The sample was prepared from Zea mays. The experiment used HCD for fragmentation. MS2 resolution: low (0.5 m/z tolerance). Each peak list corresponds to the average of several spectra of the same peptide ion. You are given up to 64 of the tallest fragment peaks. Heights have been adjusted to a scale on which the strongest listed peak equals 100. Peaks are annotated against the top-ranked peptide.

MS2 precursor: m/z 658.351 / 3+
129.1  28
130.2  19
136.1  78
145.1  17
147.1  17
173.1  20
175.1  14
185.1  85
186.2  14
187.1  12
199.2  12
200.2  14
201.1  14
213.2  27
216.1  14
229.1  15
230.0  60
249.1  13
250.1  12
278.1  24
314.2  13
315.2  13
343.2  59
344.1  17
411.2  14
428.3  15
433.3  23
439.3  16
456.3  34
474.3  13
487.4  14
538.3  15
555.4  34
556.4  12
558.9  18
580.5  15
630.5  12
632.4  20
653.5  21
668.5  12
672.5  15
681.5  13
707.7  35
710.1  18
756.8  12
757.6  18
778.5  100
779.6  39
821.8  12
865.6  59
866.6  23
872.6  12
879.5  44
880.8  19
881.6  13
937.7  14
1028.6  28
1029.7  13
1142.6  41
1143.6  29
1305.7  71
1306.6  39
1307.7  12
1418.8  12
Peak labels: 778.5 is y7, 185.1 is a2, 136.1 is Imm-Y, 1305.7 is y11, 865.6 is y8, 1142.6 is y10, 1306.6 is y11 M+1, 779.6 is y7 M+1, 555.4 is b5, 1143.6 is y10 M+1, 1028.6 is y9, 129.1 is y1-H2O, 213.2 is b2, 866.6 is y8 M+1, 433.3 is y4, 653.5 is y11++, 710.1 is y12++, 757.6 is y13-H2O++, 147.1 is y1, 580.5 is y5, 538.3 is b5-NH3, 937.7 is y16++, 1029.7 is y9 M+1, 681.5 is y6, 315.2 is y3-NH3, 314.2 is y3-H2O, 556.4 is b5 M+1, 821.8 is b14++, 668.5 is b6, 1418.8 is y12
Peptide candidates:
1. VLDNLIYNYSPTFTGKK [confident]
Monoisotopic mass: 1972.0306 Da | Order taken from the database: D3-L5, G15-K16